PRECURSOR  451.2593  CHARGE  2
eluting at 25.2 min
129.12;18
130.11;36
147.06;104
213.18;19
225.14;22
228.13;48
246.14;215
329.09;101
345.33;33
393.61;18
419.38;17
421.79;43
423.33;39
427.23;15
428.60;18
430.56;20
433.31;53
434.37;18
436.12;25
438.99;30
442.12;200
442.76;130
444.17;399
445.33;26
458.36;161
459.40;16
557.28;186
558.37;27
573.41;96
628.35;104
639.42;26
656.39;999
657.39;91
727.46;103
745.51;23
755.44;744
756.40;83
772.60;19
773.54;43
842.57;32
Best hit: RGDDLVVK (very high)
Formula: C38H68N12O13 | Theoretical neutral mass: 900.5029 Da | Intensity explained: 87% | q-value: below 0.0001 | Species: Staphylococcus aureus | Observed mass: 900.504 Da | Residues the ladder does not order: G2-D3
Fragment matches: y(1) 147.06 | y(2) 246.14 | y(3) 345.33 | y(4) 458.36 | y(5) 573.41 | y(7) 745.51 | b(3) 329.09 | b(4) 444.17 | b(5) 557.28 | b(6) 656.39 | b(7) 755.44 | y(1)-NH3 130.11 | y(2)-H2O 228.13 | b(6)-NH3 639.42 | a(6) 628.35 | y(7)-H2O or a(7) 727.46 | prec-H2O++ 442.12 | b(4) iso1 445.33 | y(4) iso1 459.40 | b(5) iso1 558.37 | b(6) iso1 657.39 | b(7) iso1 756.40

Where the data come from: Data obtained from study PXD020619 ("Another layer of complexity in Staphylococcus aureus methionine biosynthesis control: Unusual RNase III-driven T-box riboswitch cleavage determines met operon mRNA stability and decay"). The sample was obtained from Staphylococcus aureus subsp. aureus str. Newman. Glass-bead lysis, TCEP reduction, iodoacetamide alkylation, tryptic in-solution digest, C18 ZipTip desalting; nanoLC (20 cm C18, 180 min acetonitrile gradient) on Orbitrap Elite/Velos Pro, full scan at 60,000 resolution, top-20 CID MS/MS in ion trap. Digestion of the proteins employed trypsin. Fragmentation used: CID. Fragment masses are of low resolution, good to about 0.5 m/z.